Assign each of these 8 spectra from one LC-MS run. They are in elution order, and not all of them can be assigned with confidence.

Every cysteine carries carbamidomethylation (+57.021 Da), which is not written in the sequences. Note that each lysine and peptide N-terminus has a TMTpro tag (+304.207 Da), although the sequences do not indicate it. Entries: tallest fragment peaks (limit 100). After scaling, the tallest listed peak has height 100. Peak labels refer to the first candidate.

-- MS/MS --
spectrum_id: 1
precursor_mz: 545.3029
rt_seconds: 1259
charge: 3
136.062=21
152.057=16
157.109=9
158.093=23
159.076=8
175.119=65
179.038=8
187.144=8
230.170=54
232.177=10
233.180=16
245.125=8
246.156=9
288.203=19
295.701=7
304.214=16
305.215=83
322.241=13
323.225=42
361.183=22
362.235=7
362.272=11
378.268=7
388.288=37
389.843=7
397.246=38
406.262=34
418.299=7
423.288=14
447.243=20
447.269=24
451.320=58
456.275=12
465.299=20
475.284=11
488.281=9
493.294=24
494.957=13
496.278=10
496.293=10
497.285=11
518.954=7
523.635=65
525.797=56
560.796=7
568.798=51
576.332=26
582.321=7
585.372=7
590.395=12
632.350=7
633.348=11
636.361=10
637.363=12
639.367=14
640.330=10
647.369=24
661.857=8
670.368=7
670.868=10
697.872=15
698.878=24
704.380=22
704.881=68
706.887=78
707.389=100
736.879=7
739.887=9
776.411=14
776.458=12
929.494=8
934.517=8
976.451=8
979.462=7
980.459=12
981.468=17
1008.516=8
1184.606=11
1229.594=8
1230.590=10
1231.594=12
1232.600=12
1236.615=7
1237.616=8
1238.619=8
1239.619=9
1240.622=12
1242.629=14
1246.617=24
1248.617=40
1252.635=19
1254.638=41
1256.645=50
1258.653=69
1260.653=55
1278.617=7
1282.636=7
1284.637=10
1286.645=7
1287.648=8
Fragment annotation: 295.70 -> y2-NH3 2+; 304.21 -> y2 2+; 305.22 -> cleaved tag; 378.27 -> a1; 397.25 -> y4 2+; 406.26 -> b1; 451.32 -> y1; 465.30 -> a2; 475.28 -> b2-H2O; 488.28 -> y6-H2O 2+; 493.29 -> b2; 497.29 -> y6 2+; 523.64 -> precursor-CH4SO 3+; 576.33 -> b3-CH4SO; 590.40 -> y2-NH3; 640.33 -> b3; 647.37 -> b4-CH4SO; 776.41 -> b5-CH4SO; 776.46 -> y4-NH3
Suggested sequence: TSM[Oxidation]AEGERK as its M+1 isotope
Conf.: 0.80

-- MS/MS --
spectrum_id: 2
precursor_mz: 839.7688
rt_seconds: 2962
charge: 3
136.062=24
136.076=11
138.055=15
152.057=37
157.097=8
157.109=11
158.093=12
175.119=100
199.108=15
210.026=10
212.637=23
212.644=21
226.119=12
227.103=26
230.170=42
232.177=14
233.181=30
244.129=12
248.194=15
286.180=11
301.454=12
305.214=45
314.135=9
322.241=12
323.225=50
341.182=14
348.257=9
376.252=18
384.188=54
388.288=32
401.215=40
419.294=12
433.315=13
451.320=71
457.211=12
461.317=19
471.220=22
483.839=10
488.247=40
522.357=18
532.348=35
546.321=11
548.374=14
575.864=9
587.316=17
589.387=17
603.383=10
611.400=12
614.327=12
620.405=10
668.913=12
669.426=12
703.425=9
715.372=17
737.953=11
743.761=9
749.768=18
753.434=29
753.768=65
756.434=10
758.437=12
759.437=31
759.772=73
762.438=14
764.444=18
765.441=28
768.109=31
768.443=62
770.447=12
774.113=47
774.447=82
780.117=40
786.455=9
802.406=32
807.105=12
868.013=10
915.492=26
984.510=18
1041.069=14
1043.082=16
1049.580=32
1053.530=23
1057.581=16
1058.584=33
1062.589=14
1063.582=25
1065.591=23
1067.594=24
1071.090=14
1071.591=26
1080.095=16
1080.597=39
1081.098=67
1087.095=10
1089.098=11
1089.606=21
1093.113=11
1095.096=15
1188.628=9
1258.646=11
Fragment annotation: 157.11 -> y1-H2O; 158.09 -> y1-NH3; 175.12 -> y1; 305.21 -> cleaved tag; 384.19 -> y3-NH3; 401.22 -> y3; 461.32 -> b1; 471.22 -> y4-NH3; 488.25 -> y4; 532.35 -> b4-H3PO4 2+; 575.86 -> b5-H3PO4 2+; 587.32 -> y5; 668.91 -> b7-H3PO4 2+; 715.37 -> y6; 802.41 -> y7; 915.49 -> y8; 984.51 -> y9-H3PO4; 1258.65 -> precursor 2+
Suggested sequence: RKTS[Phospho]SVSS[Phospho]ISQVSPER as its M+1 isotope
Conf.: 0.80
Alternatives: RKT[Phospho]SSVSS[Phospho]ISQVSPER as its M+1 isotope [0.05]
These differ only in where the modification sits.

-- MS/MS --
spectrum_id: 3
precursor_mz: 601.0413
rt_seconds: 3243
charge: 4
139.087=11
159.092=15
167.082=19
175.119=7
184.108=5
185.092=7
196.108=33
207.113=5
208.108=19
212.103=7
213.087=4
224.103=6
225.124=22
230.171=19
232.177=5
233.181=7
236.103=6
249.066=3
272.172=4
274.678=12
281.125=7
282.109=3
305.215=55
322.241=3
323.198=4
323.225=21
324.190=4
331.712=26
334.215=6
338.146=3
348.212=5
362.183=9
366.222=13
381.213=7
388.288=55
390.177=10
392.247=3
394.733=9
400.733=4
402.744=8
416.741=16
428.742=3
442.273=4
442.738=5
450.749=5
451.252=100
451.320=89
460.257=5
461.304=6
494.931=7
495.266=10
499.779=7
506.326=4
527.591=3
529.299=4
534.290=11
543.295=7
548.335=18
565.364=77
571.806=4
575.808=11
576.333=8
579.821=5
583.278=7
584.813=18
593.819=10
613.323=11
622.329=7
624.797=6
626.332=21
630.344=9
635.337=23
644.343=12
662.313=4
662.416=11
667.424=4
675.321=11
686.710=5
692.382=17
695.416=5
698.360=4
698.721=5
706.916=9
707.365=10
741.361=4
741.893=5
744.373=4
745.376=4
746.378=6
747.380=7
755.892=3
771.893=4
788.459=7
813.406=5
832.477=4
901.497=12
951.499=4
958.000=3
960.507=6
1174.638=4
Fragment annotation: 159.09 -> Imm-W; 274.68 -> b2 2+; 305.22 -> cleaved tag; 323.20 -> y3-NH3 2+; 331.71 -> y3 2+; 348.21 -> b3 2+; 366.22 -> y4-H3PO4 2+; 392.25 -> b1; 416.74 -> b4 2+; 451.25 -> b5-H3PO4 2+; 451.32 -> y1; 499.78 -> b6-H3PO4 2+; 543.30 -> b7-H3PO4 2+; 548.34 -> y2-NH3; 565.36 -> y2; 583.28 -> b7-H2O 2+; 593.82 -> b8-H3PO4 2+; 644.34 -> b9-H3PO4 2+; 662.42 -> y3; 667.42 -> a3; 695.42 -> b3; 832.48 -> b4; 901.50 -> b5-H3PO4
Suggested sequence: SRFHS[Phospho]PSTTWS[Phospho]PNK as its M+1 isotope
Conf.: 0.95

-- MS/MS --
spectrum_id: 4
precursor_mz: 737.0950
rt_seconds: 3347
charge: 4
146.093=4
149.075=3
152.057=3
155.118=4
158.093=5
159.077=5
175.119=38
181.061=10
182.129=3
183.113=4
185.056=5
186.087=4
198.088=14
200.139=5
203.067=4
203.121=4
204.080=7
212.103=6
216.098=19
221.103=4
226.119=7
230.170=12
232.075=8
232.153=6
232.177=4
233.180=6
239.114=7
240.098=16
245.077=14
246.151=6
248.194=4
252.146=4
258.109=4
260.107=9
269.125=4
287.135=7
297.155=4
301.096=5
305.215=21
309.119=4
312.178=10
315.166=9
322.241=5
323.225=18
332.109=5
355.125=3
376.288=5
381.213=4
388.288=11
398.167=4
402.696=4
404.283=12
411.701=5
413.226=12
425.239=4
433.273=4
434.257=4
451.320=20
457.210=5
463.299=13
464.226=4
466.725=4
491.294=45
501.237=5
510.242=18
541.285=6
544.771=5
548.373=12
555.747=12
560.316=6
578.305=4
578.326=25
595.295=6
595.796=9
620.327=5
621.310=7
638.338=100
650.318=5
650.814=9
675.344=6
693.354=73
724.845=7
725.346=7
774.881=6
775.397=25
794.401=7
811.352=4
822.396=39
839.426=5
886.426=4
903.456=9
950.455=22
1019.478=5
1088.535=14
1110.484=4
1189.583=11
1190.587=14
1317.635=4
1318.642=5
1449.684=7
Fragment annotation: 158.09 -> y1-NH3; 159.08 -> internal AS; 175.12 -> y1; 185.06 -> internal SD-H2O; 186.09 -> internal GQ; 198.09 -> internal SQ-H2O; 203.07 -> internal SD; 204.08 -> internal CA-CO; 216.10 -> internal SQ; 221.10 -> internal TH-H2O; 226.12 -> internal PQ; 232.08 -> internal CA; 239.11 -> internal TH; 240.10 -> internal EQ-H2O; 245.08 -> internal DE; 258.11 -> internal EQ; 260.11 -> internal MQ; 269.13 -> internal ASQ-H2O; 287.14 -> internal ASQ; 297.16 -> internal SQV-H2O; 305.22 -> cleaved tag; 312.18 -> y2; 315.17 -> internal SQV; 332.11 -> internal SDE; 413.23 -> y3; 463.30 -> a1; 464.23 -> internal HPQT; 491.29 -> b1; 541.29 -> y4; 544.77 -> y9 2+; 560.32 -> b2-H2O; 578.33 -> b2; 595.30 -> y10 2+; 595.80 -> y10 2+ 13C; 620.33 -> y5-H2O; 621.31 -> y5-NH3; 638.34 -> y5; 650.32 -> y11-H2O 2+; 650.81 -> y11-NH3 2+; 675.34 -> b3-H2O; 693.35 -> b3; 724.85 -> y12 2+; 725.35 -> y12 2+ 13C; 775.40 -> y6; 794.40 -> a4; 822.40 -> b4; 886.43 -> y7-NH3; 903.46 -> y7; 950.46 -> b5; 1088.54 -> y9; 1110.48 -> b6; 1189.58 -> y10; 1190.59 -> y10 13C; 1317.64 -> y11; 1318.64 -> y11 13C
Suggested sequence: WSDEQCASQVMQTGQQHPQTHR as its M+2 isotope
Conf.: 0.90
Alternatives: WSDEQCASQVMQ[Deamidated]TGQQHPQTHR as its M+1 isotope [0.05]
Deamidation and a 13C precursor both add about 1 Da.

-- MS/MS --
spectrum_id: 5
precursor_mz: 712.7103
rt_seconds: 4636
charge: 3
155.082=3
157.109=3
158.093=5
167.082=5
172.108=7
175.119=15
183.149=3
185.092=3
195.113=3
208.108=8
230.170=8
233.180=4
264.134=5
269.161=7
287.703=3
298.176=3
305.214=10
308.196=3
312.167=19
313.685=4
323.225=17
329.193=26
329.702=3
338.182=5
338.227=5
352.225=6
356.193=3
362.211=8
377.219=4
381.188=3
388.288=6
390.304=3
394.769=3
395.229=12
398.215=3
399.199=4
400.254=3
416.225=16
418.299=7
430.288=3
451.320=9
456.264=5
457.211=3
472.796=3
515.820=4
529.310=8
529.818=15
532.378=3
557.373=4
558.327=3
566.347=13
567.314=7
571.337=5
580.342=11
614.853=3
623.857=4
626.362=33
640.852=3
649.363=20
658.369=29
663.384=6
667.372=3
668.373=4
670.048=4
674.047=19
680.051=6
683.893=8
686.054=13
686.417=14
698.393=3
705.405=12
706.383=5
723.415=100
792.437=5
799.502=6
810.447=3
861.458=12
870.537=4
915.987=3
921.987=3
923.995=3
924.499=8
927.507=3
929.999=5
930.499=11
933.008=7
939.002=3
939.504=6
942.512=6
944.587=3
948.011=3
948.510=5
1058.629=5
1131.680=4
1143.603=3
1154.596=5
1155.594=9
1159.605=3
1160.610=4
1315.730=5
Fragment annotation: 155.08 -> internal PG; 157.11 -> y1-H2O; 158.09 -> y1-NH3; 167.08 -> internal SP-H2O; 175.12 -> y1; 185.09 -> internal SP; 195.11 -> internal PP; 287.70 -> b2 2+; 298.18 -> internal PLS; 305.21 -> cleaved tag; 308.20 -> internal PPL; 312.17 -> y3-NH3; 313.69 -> y6 2+; 329.19 -> y3; 352.23 -> b3 2+; 356.19 -> internal LAGN; 362.21 -> y7 2+; 390.30 -> a1; 395.23 -> internal PPLS; 398.22 -> y4-H2O; 399.20 -> y4-NH3; 400.25 -> b4-NH3 2+; 416.23 -> y4; 418.30 -> b1; 472.80 -> b6 2+; 529.31 -> y5; 529.82 -> b7 2+; 557.37 -> b2-NH3; 571.34 -> b8-H2O 2+; 580.34 -> b8 2+; 614.85 -> b9-H2O 2+; 623.86 -> b9 2+; 626.36 -> y6; 658.37 -> b10-H3PO4 2+; 680.05 -> precursor-H3PO4 3+; 686.42 -> b3-NH3; 705.41 -> y7-H2O; 706.38 -> y7-NH3; 723.42 -> y7; 792.44 -> y8-H3PO4; 799.50 -> b4-NH3; 870.54 -> b5-NH3; 944.59 -> b6; 1058.63 -> b7; 1315.73 -> b10-H3PO4
Suggested sequence: LRELAGNTSS[Phospho]PPLSPGR
Conf.: 0.80
Alternatives: LRELAGNTS[Phospho]SPPLSPGR [0.10]
These differ only in where the modification sits.

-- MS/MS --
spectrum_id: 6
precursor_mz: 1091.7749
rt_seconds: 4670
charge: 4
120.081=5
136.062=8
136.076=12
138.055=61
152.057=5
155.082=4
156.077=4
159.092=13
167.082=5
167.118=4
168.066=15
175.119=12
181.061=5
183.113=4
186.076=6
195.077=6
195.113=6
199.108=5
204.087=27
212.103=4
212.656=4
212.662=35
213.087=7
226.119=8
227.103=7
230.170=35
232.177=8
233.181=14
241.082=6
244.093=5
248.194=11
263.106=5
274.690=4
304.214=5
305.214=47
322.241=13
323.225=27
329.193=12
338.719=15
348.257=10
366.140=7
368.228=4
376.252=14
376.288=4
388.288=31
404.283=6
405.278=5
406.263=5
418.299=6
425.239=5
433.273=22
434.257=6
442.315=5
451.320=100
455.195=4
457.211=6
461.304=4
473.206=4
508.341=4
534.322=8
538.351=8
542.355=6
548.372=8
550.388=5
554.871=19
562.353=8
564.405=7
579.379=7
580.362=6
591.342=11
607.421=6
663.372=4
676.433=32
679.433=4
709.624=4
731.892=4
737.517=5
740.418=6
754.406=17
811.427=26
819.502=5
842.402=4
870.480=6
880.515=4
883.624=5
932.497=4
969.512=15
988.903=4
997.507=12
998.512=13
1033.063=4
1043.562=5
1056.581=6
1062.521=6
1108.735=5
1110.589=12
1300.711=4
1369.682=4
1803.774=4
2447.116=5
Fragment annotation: 136.08 -> Imm-Y; 159.09 -> Imm-W; 305.21 -> cleaved tag; 405.28 -> a1; 433.27 -> b1; 442.32 -> y2 2+; 451.32 -> y1; 534.32 -> b2; 542.36 -> y4 2+; 591.34 -> b3; 740.42 -> y11 3+; 754.41 -> b4; 811.43 -> b5; 883.62 -> y2; 969.51 -> a6; 997.51 -> b6; 998.51 -> b6 13C; 1110.59 -> b7
Suggested sequence: QTGYGWICQECDS[Phospho]SSSKEDENEAEKK as its M+2 isotope
Conf.: 0.25
Alternatives: QTGYGWICQECDSS[Phospho]SSKEDENEAEKK as its M+2 isotope [0.20]; QTGYGWICQECDSSS[Phospho]SKEDENEAEKK as its M+2 isotope [0.20]; QTGYGWICQECDSSSS[Phospho]KEDENEAEKK as its M+2 isotope [0.20]
These differ only in where the modification sits.

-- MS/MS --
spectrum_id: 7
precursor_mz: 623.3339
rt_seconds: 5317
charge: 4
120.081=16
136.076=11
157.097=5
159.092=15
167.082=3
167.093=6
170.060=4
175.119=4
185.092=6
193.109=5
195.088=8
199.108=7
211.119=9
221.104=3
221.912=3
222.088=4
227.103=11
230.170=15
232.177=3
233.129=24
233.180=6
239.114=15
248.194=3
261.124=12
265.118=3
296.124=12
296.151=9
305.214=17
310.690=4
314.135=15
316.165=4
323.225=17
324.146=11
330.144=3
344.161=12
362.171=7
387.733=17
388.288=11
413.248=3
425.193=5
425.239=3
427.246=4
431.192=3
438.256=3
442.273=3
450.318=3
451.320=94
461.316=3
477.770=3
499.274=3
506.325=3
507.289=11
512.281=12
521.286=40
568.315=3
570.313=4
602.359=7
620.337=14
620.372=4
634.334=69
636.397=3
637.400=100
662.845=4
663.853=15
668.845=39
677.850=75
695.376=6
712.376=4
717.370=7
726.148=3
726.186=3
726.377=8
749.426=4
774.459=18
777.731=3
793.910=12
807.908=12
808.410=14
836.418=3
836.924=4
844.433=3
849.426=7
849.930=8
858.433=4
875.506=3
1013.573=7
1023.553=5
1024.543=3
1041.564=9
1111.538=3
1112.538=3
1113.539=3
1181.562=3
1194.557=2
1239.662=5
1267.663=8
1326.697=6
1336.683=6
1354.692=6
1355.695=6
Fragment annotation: 120.08 -> Imm-F; 136.08 -> Imm-Y; 157.10 -> internal SP-CO; 159.09 -> Imm-W; 167.08 -> internal SP-H2O; 185.09 -> internal SP; 199.11 -> internal PE-CO; 211.12 -> internal TH-CO; 221.10 -> internal TH-H2O; 227.10 -> internal PE; 233.13 -> internal PY-CO; 239.11 -> internal TH; 261.12 -> internal PY; 265.12 -> internal YT; 296.12 -> internal SPE-H2O; 296.15 -> internal HW-CO; 305.21 -> cleaved tag; 310.69 -> y2-NH3 2+; 314.14 -> internal SPE; 324.15 -> internal HW; 344.16 -> internal PYT-H2O; 362.17 -> internal PYT; 387.73 -> y3 2+; 425.19 -> internal THW; 427.25 -> b5 2+; 438.26 -> y4 2+; 451.32 -> y1; 461.32 -> b1; 477.77 -> b6 2+; 512.28 -> b7-H2O 2+; 521.29 -> b7 2+; 568.32 -> y6 2+; 602.36 -> b3-NH3; 620.37 -> y2-NH3; 634.33 -> b9 2+; 637.40 -> y2; 668.85 -> b10-H2O 2+; 677.85 -> b10 2+; 717.37 -> b11-H2O 2+; 726.38 -> b11 2+; 749.43 -> b4-NH3; 774.46 -> y3; 807.91 -> b12 2+; 808.41 -> b12 2+ 13C; 849.43 -> b13-H2O 2+; 849.93 -> b13-H2O 2+ 13C; 858.43 -> b13 2+; 875.51 -> y4; 1013.57 -> a7; 1023.55 -> b7-H2O; 1024.54 -> b7-NH3; 1041.56 -> b7; 1239.66 -> a9; 1267.66 -> b9; 1326.70 -> a10; 1336.68 -> b10-H2O; 1354.69 -> b10; 1355.70 -> b10 13C
Suggested sequence: RTGFSTSPESPYTHWK as its M+1 isotope
Conf.: 0.99

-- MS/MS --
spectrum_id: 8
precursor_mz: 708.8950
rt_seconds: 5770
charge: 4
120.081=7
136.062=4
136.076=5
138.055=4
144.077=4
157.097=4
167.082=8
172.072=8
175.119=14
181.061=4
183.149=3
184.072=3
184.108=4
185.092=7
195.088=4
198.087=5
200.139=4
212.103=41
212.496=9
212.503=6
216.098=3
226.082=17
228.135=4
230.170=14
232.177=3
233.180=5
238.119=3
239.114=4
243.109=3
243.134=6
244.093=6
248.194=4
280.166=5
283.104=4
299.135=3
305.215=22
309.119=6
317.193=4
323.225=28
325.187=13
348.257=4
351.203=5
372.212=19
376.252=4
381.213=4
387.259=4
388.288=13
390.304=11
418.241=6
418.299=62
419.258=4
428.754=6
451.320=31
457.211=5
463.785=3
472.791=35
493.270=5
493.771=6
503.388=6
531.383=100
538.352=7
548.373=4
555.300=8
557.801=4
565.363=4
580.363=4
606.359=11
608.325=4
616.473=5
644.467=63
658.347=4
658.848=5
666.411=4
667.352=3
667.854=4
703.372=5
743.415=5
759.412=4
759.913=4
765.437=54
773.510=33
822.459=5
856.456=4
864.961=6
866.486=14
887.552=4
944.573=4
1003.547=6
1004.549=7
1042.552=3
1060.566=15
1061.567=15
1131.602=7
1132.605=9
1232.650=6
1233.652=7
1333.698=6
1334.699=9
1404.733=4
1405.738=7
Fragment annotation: 144.08 -> internal NG-CO; 157.10 -> internal SP-CO; 167.08 -> internal SP-H2O; 172.07 -> internal NG; 175.12 -> y1; 184.11 -> internal PN-CO; 185.09 -> internal SP; 195.09 -> internal GH; 198.09 -> internal GAS-H2O; 200.14 -> internal NL-CO; 212.10 -> internal PN; 216.10 -> internal GAS; 226.08 -> internal EN-H2O; 228.14 -> internal NL; 239.11 -> internal HT; 243.11 -> internal NGA; 243.13 -> internal LE; 244.09 -> internal EN; 299.14 -> internal SPN; 305.22 -> cleaved tag; 317.19 -> y3; 325.19 -> internal PNL; 390.30 -> a1; 418.24 -> y4; 418.30 -> b1; 493.27 -> y9-H2O 2+; 493.77 -> y9-H2O 2+ 13C; 503.39 -> a2; 531.38 -> b2; 555.30 -> y5; 616.47 -> a3; 644.47 -> b3; 658.35 -> y13-H2O 2+; 658.85 -> y13-H2O 2+ 13C; 667.35 -> y13 2+; 667.85 -> y13 2+ 13C; 759.41 -> y15 2+; 759.91 -> y15 2+ 13C; 765.44 -> y7; 773.51 -> b4; 856.46 -> y17-NH3 2+; 864.96 -> y17 2+; 866.49 -> y8; 887.55 -> b5; 944.57 -> b6; 1003.55 -> y9; 1004.55 -> y9 13C; 1042.55 -> y10-H2O; 1060.57 -> y10; 1061.57 -> y10 13C; 1131.60 -> y11; 1132.61 -> y11 13C; 1232.65 -> y12; 1233.65 -> y12 13C; 1333.70 -> y13; 1334.70 -> y13 13C; 1404.73 -> y14; 1405.74 -> y14 13C
Suggested sequence: LLLENGASPNLATTAGHTPLHTAAR as its M+2 isotope
Conf.: 0.99

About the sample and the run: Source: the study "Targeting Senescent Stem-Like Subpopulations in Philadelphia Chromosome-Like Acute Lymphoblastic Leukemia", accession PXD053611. The sample was sourced from Mus musculus. The study looks for mechanisms of therapeutic escape in CRLF2-rearranged Ph-like acute lymphoblastic leukemia patient-derived xenografts treated in vivo with the JAK inhibitor ruxolitinib. Leukemia cells harvested at five treatment timepoints from two xenograft models were combined in one TMT16 phosphoproteomics pool. The pool was fractionated, and each run is one fraction. The sample: run type: fraction series; material: leukemia cells from xenograft; health: CRLF2-rearranged Ph-like B-cell acute lymphoblastic leukemia; treatment: ruxolitinib in vivo; extract: TiO2 phosphopeptide enrichment; mixed channels: ruxolitinib 0, 3, 7, 28, 56 days in two xenograft models; fraction: 18. Digestion enzyme: trypsin. Measured on Q Exactive HF (HCD).